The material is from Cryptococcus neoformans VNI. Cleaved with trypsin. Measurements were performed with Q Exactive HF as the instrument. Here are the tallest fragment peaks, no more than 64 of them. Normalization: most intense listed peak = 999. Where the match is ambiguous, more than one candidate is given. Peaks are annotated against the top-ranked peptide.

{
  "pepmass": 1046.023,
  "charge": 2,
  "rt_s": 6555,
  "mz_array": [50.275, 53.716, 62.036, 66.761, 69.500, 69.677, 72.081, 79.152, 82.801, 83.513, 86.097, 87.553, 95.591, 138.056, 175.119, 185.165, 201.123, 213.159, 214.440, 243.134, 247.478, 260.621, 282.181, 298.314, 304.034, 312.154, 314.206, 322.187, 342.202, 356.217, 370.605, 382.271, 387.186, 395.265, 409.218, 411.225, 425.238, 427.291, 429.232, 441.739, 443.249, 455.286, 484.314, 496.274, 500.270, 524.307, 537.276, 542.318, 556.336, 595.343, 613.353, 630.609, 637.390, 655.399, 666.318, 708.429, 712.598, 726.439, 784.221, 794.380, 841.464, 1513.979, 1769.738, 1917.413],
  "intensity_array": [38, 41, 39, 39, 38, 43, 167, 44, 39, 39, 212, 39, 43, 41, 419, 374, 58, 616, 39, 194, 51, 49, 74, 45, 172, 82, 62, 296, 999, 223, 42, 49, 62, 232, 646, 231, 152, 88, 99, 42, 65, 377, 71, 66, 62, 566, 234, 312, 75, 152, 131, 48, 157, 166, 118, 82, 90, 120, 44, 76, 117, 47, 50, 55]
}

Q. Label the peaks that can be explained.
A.
mz,ion
342.202,b_3
409.218,y_3
213.159,b_2
524.307,b_5-H2O
175.119,y_1
455.286,b_4
185.165,a_2
542.318,b_5
322.187,y_2
537.276,y_4
356.217,internal LEL
86.097,L/I immonium
243.134,internal LE
72.081,V immonium
655.399,b_6
637.390,b_6-H2O
726.439,b_7
666.318,y_5
841.464,b_8
427.291,a_4
708.429,b_7-H2O
794.380,y_6
443.249,internal LELS
314.206,a_3
387.186,internal SLAD
201.123,internal LS

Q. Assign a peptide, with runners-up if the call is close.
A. VLELSLADLNNDQEQSFR (0.99)

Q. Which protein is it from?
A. Small ribosomal subunit protein eS1 (RPS1, J9VLP5), residues 65 to 82.

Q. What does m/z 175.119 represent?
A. The peak at m/z 175.119 is the ion y_1, which here means the last residue (R), charge 1+.

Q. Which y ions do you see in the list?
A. y1, y2, y3, y4, y5 and y6.